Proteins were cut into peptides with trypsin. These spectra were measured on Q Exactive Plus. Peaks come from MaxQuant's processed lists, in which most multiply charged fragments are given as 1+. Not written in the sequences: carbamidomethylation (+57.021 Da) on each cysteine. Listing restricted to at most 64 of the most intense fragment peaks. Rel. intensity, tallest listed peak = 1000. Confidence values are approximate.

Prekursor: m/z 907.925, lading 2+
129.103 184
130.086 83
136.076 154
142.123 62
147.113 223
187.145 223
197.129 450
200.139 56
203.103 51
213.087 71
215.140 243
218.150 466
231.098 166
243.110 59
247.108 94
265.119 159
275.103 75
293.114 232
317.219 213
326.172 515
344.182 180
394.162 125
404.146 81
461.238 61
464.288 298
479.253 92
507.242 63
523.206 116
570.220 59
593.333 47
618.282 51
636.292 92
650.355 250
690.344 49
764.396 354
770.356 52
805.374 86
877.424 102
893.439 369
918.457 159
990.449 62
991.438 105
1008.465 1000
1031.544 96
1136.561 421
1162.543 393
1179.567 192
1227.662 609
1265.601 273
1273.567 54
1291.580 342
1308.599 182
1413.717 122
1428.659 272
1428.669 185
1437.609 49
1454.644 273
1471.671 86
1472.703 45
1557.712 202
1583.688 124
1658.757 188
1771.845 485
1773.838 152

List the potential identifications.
{"ITEYEK[+43.0058]DENGEFVAK": "90%"}

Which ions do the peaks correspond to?
y(1)-H2O = 129.103 | y(1)-NH3 = 130.086 | imm Y = 136.076 | y(1) = 147.113 | a(2) = 187.145 | b(2)-H2O = 197.129 | y(2)-H2O = 200.139 | TE-CO internal = 203.103 | TE-H2O internal = 213.087 | b(2) = 215.140 | y(2) = 218.150 | TE internal = 231.098 | EY-CO internal = 265.119 | EY-H2O internal = 275.103 | EY internal = 293.114 | y(3) = 317.219 | b(3)-H2O = 326.172 | b(3) = 344.182 | TEY internal = 394.162 | y(4) = 464.288 | a(4) = 479.253 | b(4) = 507.242 | TEYE internal = 523.206 | y(5) = 593.333 | b(5)-H2O = 618.282 | b(5) = 636.292 | y(6) = 650.355 | y(7) = 764.396 | y(8) = 893.439 | y(9)-H2O = 990.449 | y(9)-NH3 = 991.438 | y(9) = 1008.465 | y(10)-NH3 = 1162.543 | y(10) = 1179.567 | y(11)-NH3 = 1291.580 | y(11) = 1308.599 | y(12)-NH3 = 1454.644 | y(12) = 1471.671 | y(13)-NH3 = 1583.688

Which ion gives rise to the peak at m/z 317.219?
You are looking at y(3) at m/z 317.219, which corresponds to the last 3 residues (VAK), charge 1+.

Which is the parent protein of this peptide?
DNA-directed RNA polymerase subunit beta' (rpoC, A0A7H8UAG5), residues 552 to 566.

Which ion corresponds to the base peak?
The signal at m/z 1008.465 is annotated y(9): the last 9 residues (DENGEFVAK), charge 1+.